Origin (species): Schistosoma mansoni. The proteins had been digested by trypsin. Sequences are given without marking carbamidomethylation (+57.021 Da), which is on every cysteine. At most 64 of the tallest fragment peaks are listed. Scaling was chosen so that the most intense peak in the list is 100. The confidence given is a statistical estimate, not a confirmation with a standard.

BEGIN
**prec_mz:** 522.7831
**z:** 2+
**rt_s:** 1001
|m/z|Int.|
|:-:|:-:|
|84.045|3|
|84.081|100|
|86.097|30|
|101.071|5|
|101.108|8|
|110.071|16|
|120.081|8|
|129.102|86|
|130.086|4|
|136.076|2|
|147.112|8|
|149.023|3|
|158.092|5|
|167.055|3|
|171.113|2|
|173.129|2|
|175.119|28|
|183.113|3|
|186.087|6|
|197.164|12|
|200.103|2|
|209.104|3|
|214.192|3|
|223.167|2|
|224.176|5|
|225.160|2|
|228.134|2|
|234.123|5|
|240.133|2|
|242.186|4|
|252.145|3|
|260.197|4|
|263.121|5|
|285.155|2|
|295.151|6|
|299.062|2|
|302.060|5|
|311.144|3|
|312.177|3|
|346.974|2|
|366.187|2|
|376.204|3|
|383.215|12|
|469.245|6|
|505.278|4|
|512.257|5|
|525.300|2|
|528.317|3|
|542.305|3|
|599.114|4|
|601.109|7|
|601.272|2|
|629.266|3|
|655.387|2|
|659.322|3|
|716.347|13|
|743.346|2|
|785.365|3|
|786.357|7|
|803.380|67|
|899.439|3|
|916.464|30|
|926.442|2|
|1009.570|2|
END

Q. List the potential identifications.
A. KLSGFEAHR
Confidence: confident

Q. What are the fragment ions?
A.
- 84.081: Imm-K-NH3
- 803.380: y7
- 86.097: Imm-L/I
- 916.464: y8
- 175.119: y1
- 110.071: Imm-H
- 716.347: y6
- 383.215: y3
- 120.081: Imm-F
- 101.108: a1
- 786.357: y7-NH3
- 295.151: y2-NH3
- 224.176: b2-H2O
- 158.092: y1-NH3
- 512.257: y4
- 242.186: b2
- 84.045: Imm-E-H2O
- 312.177: y2
- 659.322: y5
- 899.439: y8-NH3
- 785.365: y7-H2O
- 209.104: int. AH
- 214.192: a2
- 225.160: b2-NH3
- 366.187: y3-NH3

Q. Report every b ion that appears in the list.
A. b2.

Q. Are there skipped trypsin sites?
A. After K1; 1 in total.

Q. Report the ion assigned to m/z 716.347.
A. It is y6 at m/z 716.347: the last 6 residues (GFEAHR), charge 1+.